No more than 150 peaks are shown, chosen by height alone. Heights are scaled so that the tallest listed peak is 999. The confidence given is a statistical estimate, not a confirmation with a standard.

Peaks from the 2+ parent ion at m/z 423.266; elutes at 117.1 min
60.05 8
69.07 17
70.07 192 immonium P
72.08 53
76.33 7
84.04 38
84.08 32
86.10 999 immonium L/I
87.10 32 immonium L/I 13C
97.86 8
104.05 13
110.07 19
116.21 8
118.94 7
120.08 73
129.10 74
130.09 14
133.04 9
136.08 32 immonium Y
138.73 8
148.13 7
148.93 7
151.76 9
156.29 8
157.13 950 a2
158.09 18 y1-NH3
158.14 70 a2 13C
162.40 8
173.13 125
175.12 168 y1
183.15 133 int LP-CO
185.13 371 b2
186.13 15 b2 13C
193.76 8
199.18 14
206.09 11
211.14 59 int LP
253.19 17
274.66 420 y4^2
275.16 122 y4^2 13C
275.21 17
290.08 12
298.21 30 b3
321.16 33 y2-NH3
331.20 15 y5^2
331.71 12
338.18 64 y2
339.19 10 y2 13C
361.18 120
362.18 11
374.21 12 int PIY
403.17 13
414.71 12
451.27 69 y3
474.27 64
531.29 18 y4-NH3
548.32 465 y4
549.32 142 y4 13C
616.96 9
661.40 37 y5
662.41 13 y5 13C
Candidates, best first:
#1 AILPIYR, very high
Theoretical neutral mass: 844.5171 Da
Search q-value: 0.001
From protein: Methionine--tRNA ligase (metG, Q9ZKG9)
Position in protein: 183-189
Organism: Helicobacter pylori
Observed mass: 844.517 Da
Order not fixed by the main ion series: A1-I2

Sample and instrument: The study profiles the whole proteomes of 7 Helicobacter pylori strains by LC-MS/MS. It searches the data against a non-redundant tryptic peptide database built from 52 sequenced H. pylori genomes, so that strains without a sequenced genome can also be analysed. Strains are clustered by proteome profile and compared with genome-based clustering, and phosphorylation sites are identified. The sample: organism: Helicobacter pylori. The proteins had been digested by trypsin.